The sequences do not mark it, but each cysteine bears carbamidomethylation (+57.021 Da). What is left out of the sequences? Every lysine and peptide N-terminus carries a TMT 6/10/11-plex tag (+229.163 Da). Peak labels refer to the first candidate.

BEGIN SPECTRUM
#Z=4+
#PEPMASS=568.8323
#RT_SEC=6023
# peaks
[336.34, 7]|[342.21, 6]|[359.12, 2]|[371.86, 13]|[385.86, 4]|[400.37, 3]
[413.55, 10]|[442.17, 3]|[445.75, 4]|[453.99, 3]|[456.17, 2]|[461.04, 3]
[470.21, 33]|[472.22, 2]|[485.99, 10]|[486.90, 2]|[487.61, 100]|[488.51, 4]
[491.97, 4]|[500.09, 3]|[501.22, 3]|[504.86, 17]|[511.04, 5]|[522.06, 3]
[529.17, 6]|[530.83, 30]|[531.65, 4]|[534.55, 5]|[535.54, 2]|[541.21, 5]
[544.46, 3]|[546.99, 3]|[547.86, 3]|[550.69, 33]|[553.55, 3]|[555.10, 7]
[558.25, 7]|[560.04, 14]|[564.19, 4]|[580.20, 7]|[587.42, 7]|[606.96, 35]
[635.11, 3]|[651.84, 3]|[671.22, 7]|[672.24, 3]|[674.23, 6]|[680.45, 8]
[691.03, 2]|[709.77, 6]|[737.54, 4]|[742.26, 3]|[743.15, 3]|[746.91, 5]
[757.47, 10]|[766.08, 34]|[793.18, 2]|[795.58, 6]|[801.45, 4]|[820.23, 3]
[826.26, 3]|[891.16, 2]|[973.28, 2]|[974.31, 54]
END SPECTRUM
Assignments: 485.99 [y7²⁺], 550.69 [y8²⁺ +E], 606.96 [y9²⁺ +L], 680.45 [y10²⁺ +F], 766.08 [y12²⁺ +GN], 558.25 [b3 +TLN], 371.86 [b5²⁺ +LA], 530.83 [b8²⁺ +GNF]
Interpretation: TLNLAGNFLESLSGLHK
Certainty: 99%
Monoisotopic mass: 2271.2993 Da
Intensity explained: 29%
Backbone bonds with an ion: 6 of 16
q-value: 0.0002
Source protein: Nischarin (Nisch, Q80TM9)
Protein positions: 361-377
Taxon: Mus musculus
Precursor neutral mass: 2271.300 Da
Order not fixed by the main ion series: T1-N3, L4-A5, G6-N7, S11-K17

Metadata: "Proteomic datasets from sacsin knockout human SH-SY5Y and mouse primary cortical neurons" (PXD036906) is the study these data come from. Sample from Mus musculus. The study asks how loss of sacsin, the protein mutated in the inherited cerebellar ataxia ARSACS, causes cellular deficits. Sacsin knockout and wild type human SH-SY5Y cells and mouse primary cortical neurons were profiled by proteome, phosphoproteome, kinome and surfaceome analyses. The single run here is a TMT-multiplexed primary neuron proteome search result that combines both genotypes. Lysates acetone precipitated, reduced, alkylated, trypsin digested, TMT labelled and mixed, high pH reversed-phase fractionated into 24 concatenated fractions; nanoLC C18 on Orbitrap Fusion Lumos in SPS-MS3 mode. The enzyme used for digestion was trypsin. Precursors were fragmented using CID. Expect fragment mass errors of up to 0.5 m/z.